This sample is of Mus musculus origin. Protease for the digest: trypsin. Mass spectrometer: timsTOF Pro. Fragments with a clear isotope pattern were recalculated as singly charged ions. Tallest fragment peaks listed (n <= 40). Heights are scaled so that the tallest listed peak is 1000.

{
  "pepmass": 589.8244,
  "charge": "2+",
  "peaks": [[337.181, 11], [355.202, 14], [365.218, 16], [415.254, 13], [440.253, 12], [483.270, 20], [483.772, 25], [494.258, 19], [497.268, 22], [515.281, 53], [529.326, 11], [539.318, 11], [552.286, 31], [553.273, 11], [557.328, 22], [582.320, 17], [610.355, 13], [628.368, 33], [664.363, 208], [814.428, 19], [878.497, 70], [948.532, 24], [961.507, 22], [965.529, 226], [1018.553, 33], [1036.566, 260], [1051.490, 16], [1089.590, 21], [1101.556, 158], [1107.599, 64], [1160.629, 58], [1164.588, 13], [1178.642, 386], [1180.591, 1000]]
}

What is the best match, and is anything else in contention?
AAASK[+86.0368]LGEFAK [90%]

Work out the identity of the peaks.
365.22 y3 | 415.25 SK[+86.0368]L internal | 483.27 y8²⁺ | 494.26 y4 | 497.27 b5-H2O | 515.28 b5 | 610.36 b6-H2O | 628.37 b6 | 664.36 y6 | 814.43 b8 | 878.50 y7 | 961.51 b9 | 965.53 y8 | 1018.55 y9-H2O | 1036.57 y9 | 1089.59 y10-H2O | 1107.60 y10 | 1178.64 parent